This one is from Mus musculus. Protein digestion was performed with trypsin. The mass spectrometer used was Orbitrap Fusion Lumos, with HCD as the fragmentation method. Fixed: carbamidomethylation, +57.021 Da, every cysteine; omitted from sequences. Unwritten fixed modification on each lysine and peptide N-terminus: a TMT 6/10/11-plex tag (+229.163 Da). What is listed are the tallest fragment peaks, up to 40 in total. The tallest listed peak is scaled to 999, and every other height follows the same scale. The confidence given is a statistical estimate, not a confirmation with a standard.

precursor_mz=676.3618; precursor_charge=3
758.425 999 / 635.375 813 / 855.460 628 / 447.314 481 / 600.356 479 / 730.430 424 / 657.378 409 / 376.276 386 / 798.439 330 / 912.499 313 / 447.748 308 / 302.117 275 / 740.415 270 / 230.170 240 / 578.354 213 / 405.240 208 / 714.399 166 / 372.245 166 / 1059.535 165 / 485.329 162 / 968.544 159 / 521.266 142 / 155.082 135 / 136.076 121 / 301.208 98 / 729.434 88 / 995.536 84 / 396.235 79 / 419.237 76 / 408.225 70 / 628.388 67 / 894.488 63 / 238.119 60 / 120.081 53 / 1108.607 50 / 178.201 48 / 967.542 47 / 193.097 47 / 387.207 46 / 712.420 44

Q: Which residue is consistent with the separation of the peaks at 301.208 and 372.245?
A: Difference 71.037, in line with alanine (A) (residue mass 71.037).

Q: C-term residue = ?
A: K (lysine).

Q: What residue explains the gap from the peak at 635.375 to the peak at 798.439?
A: Observed 163.064, residue mass 163.063, matched to tyrosine (Y).

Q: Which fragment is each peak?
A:
136.076,imm(Y)
155.082,internal PG
230.170,cleaved tag
301.208,b1
302.117,internal PGM[+15.9949]
372.245,b2
376.276,y1
447.314,y2
485.329,b3
578.354,y3
600.356,b4
635.375,y4
657.378,b5
730.430,a6
740.415,b6-H2O
758.425,b6
798.439,y5
894.488,b8-H2O
912.499,b8
968.544,y7
995.536,b9-CH4SO
1059.535,b9
1108.607,y9-CH4SO

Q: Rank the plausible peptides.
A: AALDGTPGM[+15.9949]IGYGMAK, probability 0.99

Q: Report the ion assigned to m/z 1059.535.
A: The m/z 1059.535 peak is b9, meaning the first 9 residues (AALDGTPGM), charge 1+.

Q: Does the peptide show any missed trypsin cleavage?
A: Missed sites: 0.